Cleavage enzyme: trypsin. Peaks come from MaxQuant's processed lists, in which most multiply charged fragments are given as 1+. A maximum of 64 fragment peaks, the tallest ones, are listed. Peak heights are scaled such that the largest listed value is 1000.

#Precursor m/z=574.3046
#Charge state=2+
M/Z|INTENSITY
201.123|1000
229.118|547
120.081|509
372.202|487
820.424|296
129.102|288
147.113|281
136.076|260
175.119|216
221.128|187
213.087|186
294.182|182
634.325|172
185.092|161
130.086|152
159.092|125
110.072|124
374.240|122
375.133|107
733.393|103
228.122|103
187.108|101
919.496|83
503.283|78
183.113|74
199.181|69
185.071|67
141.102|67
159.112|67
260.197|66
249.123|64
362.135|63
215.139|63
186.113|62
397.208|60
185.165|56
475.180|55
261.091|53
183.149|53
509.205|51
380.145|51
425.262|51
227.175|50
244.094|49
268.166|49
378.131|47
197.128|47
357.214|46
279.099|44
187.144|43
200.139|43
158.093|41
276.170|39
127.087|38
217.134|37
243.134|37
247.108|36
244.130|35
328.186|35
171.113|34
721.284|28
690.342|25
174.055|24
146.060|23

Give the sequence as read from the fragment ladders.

With m/z 574.3046 and charge 2+, the precursor has a neutral mass of 1146.595 Da.

We read the y series from the C-terminus, starting from water plus a proton (19.018):
y1 147.113: +128.095 = K
y2 260.197: +113.084 = L/I
y3 374.240: +114.043 = N
y4 503.283: +129.043 = E
y5 634.325: +131.042 = M
y6 733.393: +99.068 = V
y7 820.424: +87.031 = S
y8 919.496: +99.072 = V
What remains between the final y ion and the whole peptide (MH+)? 228.11 = a gap, perhaps D + L/I, or E + V, or M + P

b ladder from the N-terminus, baseline proton = 1.007:
b2 229.118: +228.111 = a gap, perhaps D + L/I, or E + V, or M + P
b3 328.186: +99.068 = V

These steps get as far as [228.111]VSVMENLK, leaving the gaps open. Mass does not tell L from I, so L stands for either.

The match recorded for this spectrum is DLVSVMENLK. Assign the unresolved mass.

The gap of 228.111 is DL, calculated 228.111.
Total: 1146.595 Da calculated, 1146.595 Da from the precursor.

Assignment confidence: 99%
Fragment annotation:
a2: 201.123
b2: 229.118
y7: 820.424
y1-18: 129.102
y1: 147.113
y5: 634.325
y1-17: 130.086
y3: 374.240
MEN internal: 375.133
y6: 733.393
y8: 919.496
y4: 503.283
y2: 260.197
b4-18: 397.208
y3-17: 357.214
b3: 328.186